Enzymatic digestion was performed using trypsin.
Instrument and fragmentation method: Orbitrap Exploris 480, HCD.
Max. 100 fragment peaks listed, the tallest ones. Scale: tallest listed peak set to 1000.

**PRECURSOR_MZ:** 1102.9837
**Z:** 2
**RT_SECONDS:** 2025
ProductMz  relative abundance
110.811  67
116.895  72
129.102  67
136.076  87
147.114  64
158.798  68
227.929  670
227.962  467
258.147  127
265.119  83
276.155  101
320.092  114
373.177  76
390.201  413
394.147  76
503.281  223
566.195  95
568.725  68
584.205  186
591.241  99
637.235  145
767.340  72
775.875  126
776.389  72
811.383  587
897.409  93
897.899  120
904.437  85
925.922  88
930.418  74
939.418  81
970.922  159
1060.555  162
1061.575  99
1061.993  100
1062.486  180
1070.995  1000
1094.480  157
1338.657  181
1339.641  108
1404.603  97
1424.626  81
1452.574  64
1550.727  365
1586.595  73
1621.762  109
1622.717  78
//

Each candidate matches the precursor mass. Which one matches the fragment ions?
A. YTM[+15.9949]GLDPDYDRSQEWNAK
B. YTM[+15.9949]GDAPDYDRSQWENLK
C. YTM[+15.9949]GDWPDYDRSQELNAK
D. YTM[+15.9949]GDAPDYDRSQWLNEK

It is D, YTM[+15.9949]GDAPDYDRSQWLNEK. Number of matched b and y ions: 4 for A, 13 for B, 8 for C and 15 for D.

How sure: almost certain, 99%
Peak identities: 129.102 = y(1)-H2O, 136.076 = imm Y, 147.114 = y(1), 258.147 = y(2)-H2O, 265.119 = b(2), 276.155 = y(2), 320.092 = int M[+15.9949]GD, 373.177 = y(3)-NH3, 390.201 = y(3), 394.147 = b(3)-H2O, 503.281 = y(4), 566.195 = b(5)-H2O, 584.205 = b(5), 591.241 = b(6)-CH4SO, 637.235 = b(6)-H2O, 767.340 = y(12)-NH3^2, 775.875 = y(12)^2, 811.383 = y(13)^2, 897.409 = y(15)^2, 904.437 = y(7), 970.922 = y(16)^2, 1060.555 = y(8), 1094.480 = parent-NH3^2, 1338.657 = y(10), 1550.727 = y(12), 1621.762 = y(13)